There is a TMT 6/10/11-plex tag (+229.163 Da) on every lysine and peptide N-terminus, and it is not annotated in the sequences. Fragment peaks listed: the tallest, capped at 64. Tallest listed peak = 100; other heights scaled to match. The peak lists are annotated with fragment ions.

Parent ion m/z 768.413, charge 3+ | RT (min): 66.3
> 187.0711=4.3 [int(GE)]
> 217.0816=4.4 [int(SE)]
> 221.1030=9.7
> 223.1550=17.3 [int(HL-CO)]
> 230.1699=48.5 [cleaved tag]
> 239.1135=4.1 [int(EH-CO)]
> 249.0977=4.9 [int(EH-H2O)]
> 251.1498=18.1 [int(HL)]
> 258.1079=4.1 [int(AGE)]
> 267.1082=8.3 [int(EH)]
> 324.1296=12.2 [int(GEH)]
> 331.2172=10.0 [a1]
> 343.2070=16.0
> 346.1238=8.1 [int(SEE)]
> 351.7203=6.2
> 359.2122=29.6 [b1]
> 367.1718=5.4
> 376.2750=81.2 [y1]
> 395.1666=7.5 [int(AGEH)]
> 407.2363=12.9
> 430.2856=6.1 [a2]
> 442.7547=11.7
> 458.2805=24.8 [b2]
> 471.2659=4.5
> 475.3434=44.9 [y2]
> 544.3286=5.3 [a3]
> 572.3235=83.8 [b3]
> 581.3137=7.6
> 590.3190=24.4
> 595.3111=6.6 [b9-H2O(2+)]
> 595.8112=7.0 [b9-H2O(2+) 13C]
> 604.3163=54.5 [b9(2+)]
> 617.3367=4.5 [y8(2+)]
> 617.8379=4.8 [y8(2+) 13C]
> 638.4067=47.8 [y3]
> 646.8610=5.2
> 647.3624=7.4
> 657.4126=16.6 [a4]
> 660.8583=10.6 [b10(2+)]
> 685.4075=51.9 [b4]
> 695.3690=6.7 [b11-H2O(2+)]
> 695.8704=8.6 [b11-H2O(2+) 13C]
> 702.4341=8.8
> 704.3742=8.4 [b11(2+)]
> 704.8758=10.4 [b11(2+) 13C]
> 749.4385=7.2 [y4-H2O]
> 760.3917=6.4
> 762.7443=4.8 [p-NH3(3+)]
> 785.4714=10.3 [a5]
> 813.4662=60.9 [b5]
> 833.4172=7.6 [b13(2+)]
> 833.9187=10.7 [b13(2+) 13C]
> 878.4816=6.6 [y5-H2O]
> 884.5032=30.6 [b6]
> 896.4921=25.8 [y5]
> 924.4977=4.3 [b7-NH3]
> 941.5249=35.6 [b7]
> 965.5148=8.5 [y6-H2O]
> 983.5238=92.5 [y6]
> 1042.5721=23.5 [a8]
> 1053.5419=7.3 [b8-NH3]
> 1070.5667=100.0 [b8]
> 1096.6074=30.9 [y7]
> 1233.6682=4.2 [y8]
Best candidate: EVNLQAGEHLSEEYVK (0.99)
Modified residues: only the fixed ones
Calculated mass: 2302.2211 Da
Bond coverage: 14 of 15
Source protein: GH14654p (GstE1, Q7KK90)
Location: 35-50
Measured neutral mass: 2302.217 Da

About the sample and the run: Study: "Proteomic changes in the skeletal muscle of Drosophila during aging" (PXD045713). Source species: Drosophila melanogaster. Sample conditions: run type: fraction series; strain: w1118; material: thorax (skeletal muscle), male; mixed conditions: age 1 week and 8 weeks; fraction: 5. Peptides were produced with trypsin as the protease. Spectra were acquired by HCD fragmentation; the instrument was Orbitrap Fusion.